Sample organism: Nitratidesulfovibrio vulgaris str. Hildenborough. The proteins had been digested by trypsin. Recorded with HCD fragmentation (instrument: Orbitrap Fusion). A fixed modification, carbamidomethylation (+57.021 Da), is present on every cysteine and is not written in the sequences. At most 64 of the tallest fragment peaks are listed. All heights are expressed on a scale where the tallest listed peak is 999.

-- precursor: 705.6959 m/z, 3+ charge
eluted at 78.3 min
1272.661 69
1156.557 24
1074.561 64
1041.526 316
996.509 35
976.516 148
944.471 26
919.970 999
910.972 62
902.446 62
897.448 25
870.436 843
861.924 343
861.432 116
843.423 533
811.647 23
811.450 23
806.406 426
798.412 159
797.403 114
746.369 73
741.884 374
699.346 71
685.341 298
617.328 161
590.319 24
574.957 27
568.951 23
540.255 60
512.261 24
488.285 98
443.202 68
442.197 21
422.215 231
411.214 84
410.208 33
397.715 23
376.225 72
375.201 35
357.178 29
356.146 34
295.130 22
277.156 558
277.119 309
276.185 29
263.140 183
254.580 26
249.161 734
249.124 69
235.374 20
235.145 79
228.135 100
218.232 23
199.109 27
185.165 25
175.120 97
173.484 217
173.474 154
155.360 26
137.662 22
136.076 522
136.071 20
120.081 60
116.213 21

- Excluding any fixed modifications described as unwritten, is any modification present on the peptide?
  Modifications to report: none.

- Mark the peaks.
  136.076 (immonium Y), 175.120 (y1), 199.109 (int. PT), 228.135 (int. VQ), 249.161 (a2), 277.156 (b2), 356.146 (int. PEE), 357.178 (int. VQE), 375.201 (y3), 376.225 (b3), 422.215 (y7(2+)), 488.285 (y4), 512.261 (y9-H2O(2+)), 617.328 (y5), 685.341 (y12(2+)), 741.884 (y13(2+)), 746.369 (y6), 797.403 (y14-H2O(2+)), 806.406 (y14(2+)), 843.423 (y7), 861.432 (y15-H2O(2+)), 870.436 (y15(2+)), 910.972 (y16-H2O(2+)), 919.970 (y16(2+)), 944.471 (y8), 976.516 (y17(2+)), 1041.526 (y9), 1074.561 (b9), 1156.557 (y10), 1272.661 (b11)

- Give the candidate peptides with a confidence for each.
  YLVQELGRDPTPEEIAER [99%]

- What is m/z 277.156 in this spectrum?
  The ion at m/z 277.156 is b2, corresponding to the first 2 residues (YL), charge 1+.

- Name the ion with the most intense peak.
  The ion y16(2+) gives the peak at m/z 919.970; it corresponds to the last 16 residues (VQELGRDPTPEEIAER), charge 2+.

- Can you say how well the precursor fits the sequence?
  The expected m/z is 705.6954, making the error +0.7 ppm.